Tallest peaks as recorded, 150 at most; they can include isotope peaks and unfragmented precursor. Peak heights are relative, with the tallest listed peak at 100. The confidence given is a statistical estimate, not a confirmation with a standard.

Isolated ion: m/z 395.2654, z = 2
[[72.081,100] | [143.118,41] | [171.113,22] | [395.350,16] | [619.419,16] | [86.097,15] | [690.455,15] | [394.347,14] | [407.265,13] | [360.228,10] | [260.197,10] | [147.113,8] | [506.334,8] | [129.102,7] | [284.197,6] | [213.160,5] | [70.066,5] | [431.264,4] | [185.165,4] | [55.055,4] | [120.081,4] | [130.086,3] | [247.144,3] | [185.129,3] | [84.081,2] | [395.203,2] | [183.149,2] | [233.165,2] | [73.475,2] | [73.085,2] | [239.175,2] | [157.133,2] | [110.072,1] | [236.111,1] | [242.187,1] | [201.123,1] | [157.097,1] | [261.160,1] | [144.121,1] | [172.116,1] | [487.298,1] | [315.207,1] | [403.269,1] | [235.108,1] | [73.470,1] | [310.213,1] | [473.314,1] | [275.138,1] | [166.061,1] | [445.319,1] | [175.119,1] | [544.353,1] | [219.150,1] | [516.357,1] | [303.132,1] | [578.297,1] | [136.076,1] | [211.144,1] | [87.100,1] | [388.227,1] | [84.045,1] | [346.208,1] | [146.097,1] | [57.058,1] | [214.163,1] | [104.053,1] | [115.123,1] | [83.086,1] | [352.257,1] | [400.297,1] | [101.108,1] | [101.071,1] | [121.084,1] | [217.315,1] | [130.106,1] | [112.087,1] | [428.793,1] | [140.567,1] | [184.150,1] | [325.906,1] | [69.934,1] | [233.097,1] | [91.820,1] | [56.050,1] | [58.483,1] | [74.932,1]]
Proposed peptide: VALVFLK
Assignment confidence: fairly high
Modified residues: none | Theoretical neutral mass: 788.5160 Da | Explained intensity: 82% | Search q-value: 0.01 | Neutral mass: 788.516 Da | Residues the ladder does not order: none
Annotated peaks: 72.081 [imm. V]; 73.085 [imm. V M+1]; 84.081 [imm. K-17]; 86.097 [imm. L/I]; 87.100 [imm. L/I M+1]; 101.108 [imm. K]; 120.081 [imm. F]; 121.084 [imm. F M+1]; 129.102 [y1-18]; 130.086 [y1-17]; 130.106 [y1-18 M+1]; 143.118 [a2]; 144.121 [a2 M+1]; 147.113 [y1]; 157.133 [internal-AL-28]; 171.113 [b2]; 172.116 [b2 M+1]; 185.129 [internal-AL]; 185.165 [internal-LV-28]; 213.160 [internal-LV]; 214.163 [internal-LV M+1]; 219.150 [internal-VF-28]; 233.165 [internal-FL-28]; 242.187 [y2-18]; 247.144 [internal-VF]; 260.197 [y2]; 261.160 [internal-FL]; 284.197 [b3]; 310.213 [y5^2+]; 360.228 [internal-LVF]; 407.265 [y3]; 431.264 [internal-ALVF]; 473.314 [internal-LVFL]; 506.334 [y4]; 619.419 [y5]; 690.455 [y6]

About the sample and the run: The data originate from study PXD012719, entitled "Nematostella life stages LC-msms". The analysed material came from Nematostella vectensis. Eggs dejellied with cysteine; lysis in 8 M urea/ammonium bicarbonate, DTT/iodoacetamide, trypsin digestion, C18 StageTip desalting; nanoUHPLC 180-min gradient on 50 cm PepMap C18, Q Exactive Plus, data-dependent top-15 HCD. Digestion enzyme: trypsin. The software merged each recognised isotope cluster into one peak at charge 1.